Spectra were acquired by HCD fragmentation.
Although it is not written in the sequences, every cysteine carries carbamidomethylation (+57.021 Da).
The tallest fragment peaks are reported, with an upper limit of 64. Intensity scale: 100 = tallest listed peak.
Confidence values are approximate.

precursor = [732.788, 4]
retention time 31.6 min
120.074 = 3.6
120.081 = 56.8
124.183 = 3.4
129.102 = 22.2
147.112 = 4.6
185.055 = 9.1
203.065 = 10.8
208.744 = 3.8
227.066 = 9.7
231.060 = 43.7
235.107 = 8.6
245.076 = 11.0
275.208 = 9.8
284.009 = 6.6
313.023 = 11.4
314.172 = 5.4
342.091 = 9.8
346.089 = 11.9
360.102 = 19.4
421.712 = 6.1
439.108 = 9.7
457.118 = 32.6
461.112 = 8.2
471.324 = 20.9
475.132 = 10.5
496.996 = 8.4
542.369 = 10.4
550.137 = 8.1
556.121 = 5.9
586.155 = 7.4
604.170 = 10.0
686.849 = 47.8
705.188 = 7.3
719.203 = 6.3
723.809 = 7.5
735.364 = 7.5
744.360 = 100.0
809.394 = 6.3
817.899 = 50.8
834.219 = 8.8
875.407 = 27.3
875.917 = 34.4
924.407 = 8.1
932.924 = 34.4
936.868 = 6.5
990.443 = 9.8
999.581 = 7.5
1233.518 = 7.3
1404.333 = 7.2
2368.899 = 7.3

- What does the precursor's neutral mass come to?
  Subtract 1.00728 from the m/z and multiply the result by 4: 2927.123 Da.

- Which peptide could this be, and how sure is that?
  EDDDEDDDDDDFDDEEAEEKAPVKK [90%]

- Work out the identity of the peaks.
  120.081	imm. F
129.102	y1-H2O
147.112	y1
203.065	internal-DD-CO
227.066	b2-H2O
231.060	internal-DD
245.076	b2
275.208	y2
342.091	b3-H2O
346.089	internal-DDD
360.102	b3
457.118	b4-H2O
461.112	internal-DDDD
471.324	y4
475.132	b4
542.369	y5
586.155	b5-H2O
604.170	b5
686.849	y12 2+
719.203	b6
735.364	y13-H2O 2+
744.360	y13 2+
809.394	y14-NH3 2+
817.899	y14 2+
834.219	b7
875.407	y15 2+
875.917	y15 2+ iso1
924.407	y16-NH3 2+
932.924	y16 2+
990.443	y17 2+
999.581	y9

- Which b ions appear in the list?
  b2, b3, b4, b5, b6 and b7.

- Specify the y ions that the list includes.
  y1, y2, y4, y5, y9, y12, y13, y14, y15, y16 and y17.

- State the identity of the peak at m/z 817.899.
  At m/z 817.899 the ion is y14 2+, which denotes the last 14 residues (FDDEEAEEKAPVKK), charge 2+.

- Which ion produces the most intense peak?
  The ion y13 2+ accounts for m/z 744.360: the last 13 residues (DDEEAEEKAPVKK), charge 2+.